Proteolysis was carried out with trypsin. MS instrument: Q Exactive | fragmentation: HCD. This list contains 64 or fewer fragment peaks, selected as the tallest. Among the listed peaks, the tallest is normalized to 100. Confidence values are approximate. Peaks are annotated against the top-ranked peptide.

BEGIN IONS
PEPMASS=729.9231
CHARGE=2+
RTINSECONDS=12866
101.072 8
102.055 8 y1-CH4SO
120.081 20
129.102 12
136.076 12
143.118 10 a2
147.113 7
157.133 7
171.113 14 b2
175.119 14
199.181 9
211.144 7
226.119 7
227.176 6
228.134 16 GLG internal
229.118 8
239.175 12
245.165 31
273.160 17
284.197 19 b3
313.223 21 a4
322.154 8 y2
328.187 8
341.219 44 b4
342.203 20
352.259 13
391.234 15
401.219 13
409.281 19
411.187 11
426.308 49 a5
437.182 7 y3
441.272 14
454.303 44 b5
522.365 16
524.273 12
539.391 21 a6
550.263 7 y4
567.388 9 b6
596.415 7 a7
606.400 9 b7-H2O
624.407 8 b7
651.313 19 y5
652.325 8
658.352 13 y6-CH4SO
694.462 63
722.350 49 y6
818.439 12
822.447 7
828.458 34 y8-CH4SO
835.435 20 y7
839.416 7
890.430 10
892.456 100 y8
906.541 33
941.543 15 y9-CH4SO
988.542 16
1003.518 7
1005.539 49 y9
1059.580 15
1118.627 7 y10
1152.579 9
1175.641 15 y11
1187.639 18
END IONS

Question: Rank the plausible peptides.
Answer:
- LGLGLLGIATLDRM[Oxidation]	0.99

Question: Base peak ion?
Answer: That peak, m/z 892.456, is y8: the last 8 residues (GIATLDRM), charge 1+.

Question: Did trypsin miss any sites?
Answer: 1 found, after R13.